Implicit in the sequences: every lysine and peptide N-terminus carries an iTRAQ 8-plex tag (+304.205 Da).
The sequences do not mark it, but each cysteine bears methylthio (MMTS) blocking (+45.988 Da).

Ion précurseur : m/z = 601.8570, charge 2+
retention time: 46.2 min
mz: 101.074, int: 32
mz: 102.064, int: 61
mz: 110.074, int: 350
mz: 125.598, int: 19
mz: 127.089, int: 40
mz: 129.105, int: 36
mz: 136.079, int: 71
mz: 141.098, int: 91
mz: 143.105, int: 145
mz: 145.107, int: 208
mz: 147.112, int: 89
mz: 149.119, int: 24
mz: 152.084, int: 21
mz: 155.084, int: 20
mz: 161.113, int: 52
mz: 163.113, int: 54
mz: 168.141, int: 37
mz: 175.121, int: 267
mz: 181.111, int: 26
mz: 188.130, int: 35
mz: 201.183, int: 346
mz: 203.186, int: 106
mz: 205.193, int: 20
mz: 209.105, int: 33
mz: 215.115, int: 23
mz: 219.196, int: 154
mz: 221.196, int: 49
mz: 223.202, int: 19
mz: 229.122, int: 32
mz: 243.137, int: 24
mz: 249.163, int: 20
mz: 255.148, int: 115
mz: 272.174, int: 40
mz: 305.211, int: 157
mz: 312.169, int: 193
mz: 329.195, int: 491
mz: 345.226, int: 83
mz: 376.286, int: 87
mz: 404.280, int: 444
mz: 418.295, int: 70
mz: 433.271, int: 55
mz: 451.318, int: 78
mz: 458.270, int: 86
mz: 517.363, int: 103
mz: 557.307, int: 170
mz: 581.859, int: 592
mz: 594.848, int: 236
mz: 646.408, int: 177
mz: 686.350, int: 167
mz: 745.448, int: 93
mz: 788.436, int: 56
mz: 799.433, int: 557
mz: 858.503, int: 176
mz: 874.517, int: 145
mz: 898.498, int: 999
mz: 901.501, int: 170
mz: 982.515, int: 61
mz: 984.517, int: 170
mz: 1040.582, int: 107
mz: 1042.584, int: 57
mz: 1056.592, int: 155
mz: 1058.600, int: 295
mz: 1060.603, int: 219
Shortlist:
- VIEVEGPR: 99%
Formula: C46[13C]7H91N14[15N]O16; Theoretical neutral mass: 1201.6973 Da; Intensity explained: 34%; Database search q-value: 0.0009; Measured neutral mass: 1201.699 Da; Residues whose order the peaks leave open: V4-E5
Peak labels: 175.121 -> y1, 272.174 -> y2, 329.195 -> y3, 557.307 -> y5, 686.350 -> y6, 799.433 -> y7, 404.280 -> b1, 517.363 -> b2, 646.408 -> b3, 874.517 -> b5, 255.148 -> y2-NH3, 312.169 -> y3-NH3, 376.286 -> a1, 305.211 -> tag ion

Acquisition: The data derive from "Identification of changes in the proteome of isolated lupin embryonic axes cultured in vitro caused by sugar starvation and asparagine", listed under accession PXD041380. Species listed for the study: Lupinus albus and Lupinus mutabilis. The study asks how sugar starvation and asparagine feeding change the proteome of lupin embryonic axes, with a focus on lipid breakdown, peroxisomes and autophagy. Embryonic axes of white lupin and Andean lupin were isolated from imbibed seeds and cultured for 96 h in the dark on Heller medium with or without 60 mM sucrose, each with or without 35 mM asparagine. Proteins were compared by multiplexed iTRAQ labelling in three independent experiments. Sample conditions: material: embryonic axes; time: 96 h in vitro culture; medium: Heller medium. The digestion used trypsin. Note that the instrument was Q Exactive.